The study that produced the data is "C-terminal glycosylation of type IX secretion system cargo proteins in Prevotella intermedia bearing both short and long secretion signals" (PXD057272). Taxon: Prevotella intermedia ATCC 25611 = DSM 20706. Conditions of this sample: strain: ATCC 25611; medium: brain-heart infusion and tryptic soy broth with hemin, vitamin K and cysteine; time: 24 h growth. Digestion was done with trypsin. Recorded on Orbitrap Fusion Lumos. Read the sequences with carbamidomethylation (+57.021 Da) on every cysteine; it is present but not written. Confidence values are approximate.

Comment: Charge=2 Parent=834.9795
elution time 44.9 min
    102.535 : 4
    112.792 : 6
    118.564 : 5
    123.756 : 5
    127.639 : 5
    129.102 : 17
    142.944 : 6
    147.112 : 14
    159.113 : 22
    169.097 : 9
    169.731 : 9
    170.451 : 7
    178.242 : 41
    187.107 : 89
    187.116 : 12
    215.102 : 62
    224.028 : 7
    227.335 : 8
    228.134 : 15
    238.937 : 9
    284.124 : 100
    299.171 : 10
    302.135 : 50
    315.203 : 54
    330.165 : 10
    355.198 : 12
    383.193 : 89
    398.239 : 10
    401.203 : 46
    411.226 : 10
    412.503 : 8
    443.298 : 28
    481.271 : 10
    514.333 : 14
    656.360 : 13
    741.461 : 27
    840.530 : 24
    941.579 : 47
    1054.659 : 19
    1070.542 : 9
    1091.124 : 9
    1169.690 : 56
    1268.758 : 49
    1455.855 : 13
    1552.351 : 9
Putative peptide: DVSVVDLTVNLAKPAK, confident
Intensity explained: 78%
Backbone bonds with an ion: 12 of 15
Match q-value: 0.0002
Neutral mass: 1667.944 Da
Termini: one end was not made by the enzyme
Residues whose order the peaks leave open: D1-V2, N10-L11, P14-A15
Fragment assignments:
    102.535 : 4 <unassigned>
    112.792 : 6 <unassigned>
    118.564 : 5 <unassigned>
    123.756 : 5 <unassigned>
    127.639 : 5 <unassigned>
    129.102 : 17 <y1-H2O>
    142.944 : 6 <unassigned>
    147.112 : 14 <y1>
    159.113 : 22 <unassigned>
    169.097 : 9 <int. PA>
    169.731 : 9 <unassigned>
    170.451 : 7 <unassigned>
    178.242 : 41 <unassigned>
    187.107 : 89 <a2>
    187.116 : 12 <unassigned>
    215.102 : 62 <b2>
    224.028 : 7 <unassigned>
    227.335 : 8 <unassigned>
    228.134 : 15 <int. NL>
    238.937 : 9 <unassigned>
    284.124 : 100 <b3-H2O>
    299.171 : 10 <int. NLA>
    302.135 : 50 <b3>
    315.203 : 54 <y3>
    330.165 : 10 <int. DLT>
    355.198 : 12 <unassigned>
    383.193 : 89 <b4-H2O>
    398.239 : 10 <int. VNLA>
    401.203 : 46 <b4>
    411.226 : 10 <unassigned>
    412.503 : 8 <unassigned>
    443.298 : 28 <y4>
    481.271 : 10 <unassigned>
    514.333 : 14 <y5>
    656.360 : 13 <unassigned>
    741.461 : 27 <y7>
    840.530 : 24 <y8>
    941.579 : 47 <y9>
    1054.659 : 19 <y10>
    1070.542 : 9 <unassigned>
    1091.124 : 9 <unassigned>
    1169.690 : 56 <y11>
    1268.758 : 49 <y12>
    1455.855 : 13 <unassigned>
    1552.351 : 9 <unassigned>